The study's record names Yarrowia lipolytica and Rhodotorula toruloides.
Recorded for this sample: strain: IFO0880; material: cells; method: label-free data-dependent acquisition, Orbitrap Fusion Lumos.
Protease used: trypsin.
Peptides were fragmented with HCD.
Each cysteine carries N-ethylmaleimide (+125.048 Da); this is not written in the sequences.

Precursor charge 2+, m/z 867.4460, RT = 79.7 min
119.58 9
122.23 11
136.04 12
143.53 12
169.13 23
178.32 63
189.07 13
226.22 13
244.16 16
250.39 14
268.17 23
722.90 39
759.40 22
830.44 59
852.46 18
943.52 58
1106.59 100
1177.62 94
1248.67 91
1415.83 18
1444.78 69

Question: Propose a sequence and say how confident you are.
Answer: GMTPVAAYLAQDDIIR, high, 99%

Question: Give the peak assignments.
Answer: b2 at 189.07 | int. PVA at 268.17 | y13 2+ at 722.90 | y6 at 759.40 | y7 at 830.44 | y8 at 943.52 | y9 at 1106.59 | y10 at 1177.62 | y11 at 1248.67 | y13 at 1444.78

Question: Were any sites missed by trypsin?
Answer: No missed cleavages.

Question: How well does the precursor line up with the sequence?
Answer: Calculated m/z: 867.4482; error: -2.5 ppm.

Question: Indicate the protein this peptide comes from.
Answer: Pyruvate carboxylase (RHTO0S_04e00980g, A0A061ANB3, Rhodotorula toruloides), residues 90 to 105 (not unique: other genes encoding it, 2).